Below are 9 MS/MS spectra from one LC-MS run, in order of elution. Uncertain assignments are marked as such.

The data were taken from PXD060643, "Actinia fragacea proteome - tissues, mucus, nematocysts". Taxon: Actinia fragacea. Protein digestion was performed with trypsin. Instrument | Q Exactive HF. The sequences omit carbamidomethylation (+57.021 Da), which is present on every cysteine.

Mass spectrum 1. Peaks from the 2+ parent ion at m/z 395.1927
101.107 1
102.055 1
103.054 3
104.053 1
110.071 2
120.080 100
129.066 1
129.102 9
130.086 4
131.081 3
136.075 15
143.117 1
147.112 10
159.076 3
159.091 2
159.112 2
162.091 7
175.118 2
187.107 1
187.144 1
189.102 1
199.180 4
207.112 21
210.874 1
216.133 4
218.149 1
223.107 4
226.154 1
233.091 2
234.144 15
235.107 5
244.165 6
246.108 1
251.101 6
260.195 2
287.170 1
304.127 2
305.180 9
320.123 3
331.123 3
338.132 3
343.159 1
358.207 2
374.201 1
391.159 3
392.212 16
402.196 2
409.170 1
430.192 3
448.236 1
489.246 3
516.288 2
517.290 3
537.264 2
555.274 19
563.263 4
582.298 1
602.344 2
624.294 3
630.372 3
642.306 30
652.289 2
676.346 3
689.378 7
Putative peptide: FSYSASK
Assignment confidence: strong, 95%
Elemental formula: C36H52N8O12
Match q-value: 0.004
Precursor neutral mass: 788.371 Da
Matched peaks:
101.107	immonium K
120.080	immonium F
129.102	y1-H2O
130.086	y1-NH3
131.081	internal SA-CO
136.075	immonium Y
147.112	y1
159.076	internal SA
207.112	a2
216.133	y2-H2O
223.107	internal SY-CO
233.091	internal SY-H2O
234.144	y2
235.107	b2
246.108	internal SAS
251.101	internal SY
287.170	y3-H2O
305.180	y3
320.123	internal SYS-H2O
338.132	internal SYS
374.201	y4-H2O
392.212	y4
409.170	internal SYSA
537.264	y5-H2O
555.274	y5
624.294	y6-H2O
642.306	y6

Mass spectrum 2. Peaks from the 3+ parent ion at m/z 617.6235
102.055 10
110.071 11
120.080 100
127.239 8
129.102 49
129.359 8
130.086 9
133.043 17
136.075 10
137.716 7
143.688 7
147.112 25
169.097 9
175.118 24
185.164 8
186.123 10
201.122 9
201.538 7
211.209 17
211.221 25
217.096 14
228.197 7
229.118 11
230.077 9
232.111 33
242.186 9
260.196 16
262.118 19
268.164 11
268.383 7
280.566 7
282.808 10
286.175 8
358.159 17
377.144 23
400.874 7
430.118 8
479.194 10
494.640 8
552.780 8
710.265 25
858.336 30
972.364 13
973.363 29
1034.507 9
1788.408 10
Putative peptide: no peptide assigned
Precursor neutral mass: 1849.849 Da

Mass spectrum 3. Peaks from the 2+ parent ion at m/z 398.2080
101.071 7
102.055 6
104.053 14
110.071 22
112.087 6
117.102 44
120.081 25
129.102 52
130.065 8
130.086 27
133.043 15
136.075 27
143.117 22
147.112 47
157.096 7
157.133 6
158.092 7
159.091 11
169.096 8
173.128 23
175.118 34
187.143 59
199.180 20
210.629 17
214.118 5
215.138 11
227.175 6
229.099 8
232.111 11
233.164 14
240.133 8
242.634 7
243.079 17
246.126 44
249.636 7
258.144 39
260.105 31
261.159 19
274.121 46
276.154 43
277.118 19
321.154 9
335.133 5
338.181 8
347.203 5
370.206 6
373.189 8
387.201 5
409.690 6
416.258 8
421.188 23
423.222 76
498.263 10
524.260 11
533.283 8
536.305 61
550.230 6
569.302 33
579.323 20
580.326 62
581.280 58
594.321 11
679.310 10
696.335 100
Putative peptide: unassigned
Precursor neutral mass: 794.401 Da

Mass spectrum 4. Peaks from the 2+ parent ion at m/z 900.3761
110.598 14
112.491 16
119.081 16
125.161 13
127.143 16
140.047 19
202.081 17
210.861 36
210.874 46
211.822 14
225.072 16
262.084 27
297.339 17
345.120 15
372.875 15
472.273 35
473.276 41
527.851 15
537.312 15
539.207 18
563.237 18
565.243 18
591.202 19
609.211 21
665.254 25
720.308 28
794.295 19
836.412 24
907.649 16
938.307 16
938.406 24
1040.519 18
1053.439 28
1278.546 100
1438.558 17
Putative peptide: no confident match
Precursor neutral mass: 1798.738 Da

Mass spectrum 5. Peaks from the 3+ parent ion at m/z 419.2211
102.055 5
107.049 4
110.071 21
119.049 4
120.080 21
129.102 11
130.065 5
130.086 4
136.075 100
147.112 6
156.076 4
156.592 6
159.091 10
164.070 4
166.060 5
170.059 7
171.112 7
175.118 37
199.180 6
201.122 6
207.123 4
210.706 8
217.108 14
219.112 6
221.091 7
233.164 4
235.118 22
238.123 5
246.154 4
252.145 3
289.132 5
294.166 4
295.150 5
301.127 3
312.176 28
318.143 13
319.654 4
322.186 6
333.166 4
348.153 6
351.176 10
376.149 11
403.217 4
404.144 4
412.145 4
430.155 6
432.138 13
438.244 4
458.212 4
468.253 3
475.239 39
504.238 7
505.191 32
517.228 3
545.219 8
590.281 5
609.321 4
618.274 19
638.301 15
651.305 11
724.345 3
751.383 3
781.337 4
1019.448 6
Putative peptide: unassigned
Precursor neutral mass: 1254.641 Da

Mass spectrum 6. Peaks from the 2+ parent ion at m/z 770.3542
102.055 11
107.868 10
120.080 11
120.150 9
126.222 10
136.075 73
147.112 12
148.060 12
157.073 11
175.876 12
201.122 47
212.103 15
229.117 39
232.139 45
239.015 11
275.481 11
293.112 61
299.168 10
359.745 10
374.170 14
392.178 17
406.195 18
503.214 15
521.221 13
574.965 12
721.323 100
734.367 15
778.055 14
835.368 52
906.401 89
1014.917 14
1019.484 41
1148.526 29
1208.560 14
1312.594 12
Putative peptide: none found
Precursor neutral mass: 1538.694 Da

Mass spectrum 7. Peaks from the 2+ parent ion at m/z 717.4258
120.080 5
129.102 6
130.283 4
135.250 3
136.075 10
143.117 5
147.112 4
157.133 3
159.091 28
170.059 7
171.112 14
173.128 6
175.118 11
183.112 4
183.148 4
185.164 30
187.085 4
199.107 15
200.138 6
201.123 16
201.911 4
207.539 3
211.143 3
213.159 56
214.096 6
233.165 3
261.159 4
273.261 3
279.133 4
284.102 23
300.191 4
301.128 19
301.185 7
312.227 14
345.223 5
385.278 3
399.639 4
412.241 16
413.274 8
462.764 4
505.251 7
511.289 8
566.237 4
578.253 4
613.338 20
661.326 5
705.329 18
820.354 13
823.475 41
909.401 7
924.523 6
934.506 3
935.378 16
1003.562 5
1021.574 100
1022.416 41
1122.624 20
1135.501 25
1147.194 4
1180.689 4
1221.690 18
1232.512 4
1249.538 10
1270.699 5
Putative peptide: IVVTPTPLPQNVR
Assignment confidence: strong, 95%
Elemental formula: C65H112N18O18
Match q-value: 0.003
Precursor neutral mass: 1432.837 Da
Matched peaks:
171.112	internal TP-CO
173.128	internal VT-CO
175.118	y1
183.112	internal VT-H2O
183.148	internal PL-CO
185.164	a2
199.107	internal TP
201.123	internal VT
211.143	internal PL
213.159	b2
300.191	internal VVT
312.227	b3
385.278	a4
412.241	y7(2+)
413.274	b4
462.764	y8(2+)
511.289	y9(2+)
613.338	y5
823.475	y7
924.523	y8
1003.562	y9-H2O
1021.574	y9
1122.624	y10
1221.690	y11

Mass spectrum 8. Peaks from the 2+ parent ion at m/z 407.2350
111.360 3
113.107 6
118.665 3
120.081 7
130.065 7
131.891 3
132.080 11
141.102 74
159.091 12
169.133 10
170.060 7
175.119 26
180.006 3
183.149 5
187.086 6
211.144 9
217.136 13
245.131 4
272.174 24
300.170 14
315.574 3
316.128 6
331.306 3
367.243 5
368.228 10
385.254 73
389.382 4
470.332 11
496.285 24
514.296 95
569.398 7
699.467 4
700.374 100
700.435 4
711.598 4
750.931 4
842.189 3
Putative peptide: no peptide assigned
Precursor neutral mass: 812.455 Da

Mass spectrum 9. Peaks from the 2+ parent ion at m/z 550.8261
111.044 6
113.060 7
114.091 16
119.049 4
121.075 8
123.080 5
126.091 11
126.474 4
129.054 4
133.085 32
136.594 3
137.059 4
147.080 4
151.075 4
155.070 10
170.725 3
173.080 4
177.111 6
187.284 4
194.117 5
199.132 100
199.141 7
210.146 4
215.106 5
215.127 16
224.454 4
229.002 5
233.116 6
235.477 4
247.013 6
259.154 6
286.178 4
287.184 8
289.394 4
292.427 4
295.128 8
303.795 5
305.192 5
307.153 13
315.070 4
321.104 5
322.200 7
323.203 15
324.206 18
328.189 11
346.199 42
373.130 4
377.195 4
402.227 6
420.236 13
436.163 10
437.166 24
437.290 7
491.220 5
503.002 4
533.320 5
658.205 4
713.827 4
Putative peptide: unidentified
Precursor neutral mass: 1099.638 Da